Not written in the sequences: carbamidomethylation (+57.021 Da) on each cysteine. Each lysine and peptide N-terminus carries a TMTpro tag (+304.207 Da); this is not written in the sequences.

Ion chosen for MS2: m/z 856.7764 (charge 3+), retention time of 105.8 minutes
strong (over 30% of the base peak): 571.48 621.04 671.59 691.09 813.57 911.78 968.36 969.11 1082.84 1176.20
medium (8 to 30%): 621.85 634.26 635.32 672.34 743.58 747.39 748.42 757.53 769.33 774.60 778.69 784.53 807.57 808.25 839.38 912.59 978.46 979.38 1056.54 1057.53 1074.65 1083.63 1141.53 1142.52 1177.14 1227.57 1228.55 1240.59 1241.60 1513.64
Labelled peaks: b(8)++ (571.48) | b(9)++ (621.04) | y(6)+ (634.26) | b(11)-H2O++ (691.09) | y(7)+ (747.39) | b(15)++ (911.78) | b(16)++ (968.36) | b(7)+ (978.46) | b(7)+ iso1 (979.38) | y(10)+ (1056.54) | b(19)++ (1082.84) | b(8)+ (1141.53) | b(8)+ iso1 (1142.52) | y(12)+ (1227.57) | b(9)+ (1240.59)
Matches: {"LASDESAYVTGNPVIIDGGWSL": 0.90}
Mods: only the fixed ones
Formula: C109[13C]7H179N25[15N]2O38
Share of listed intensity explained: 44%
Bonds covered: 8 of 21
Protein: Dehydrogenase/reductase SDR family member 6 (BDH2, Q9BUT1)
Protein positions: 224-245
Observed mass: 2567.307 Da
Order taken from the database: L1-A7, G11-N12, P13-I15, D17-G19, W20-L22

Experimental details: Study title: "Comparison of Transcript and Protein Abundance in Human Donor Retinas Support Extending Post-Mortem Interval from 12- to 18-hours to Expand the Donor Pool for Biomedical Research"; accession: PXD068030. Organism: Homo sapiens. Experimental condition: material: retina (macular punch inferior to fovea); mixed in multiplex: post-mortem interval 12 h and 18 h, 7 donors; fraction: high pH fraction 24% acetonitrile. The proteins were cleaved with trypsin. Instrument: Orbitrap Eclipse (fragmentation by CID). Fragments were measured at unit resolution, so match them within 0.5 m/z.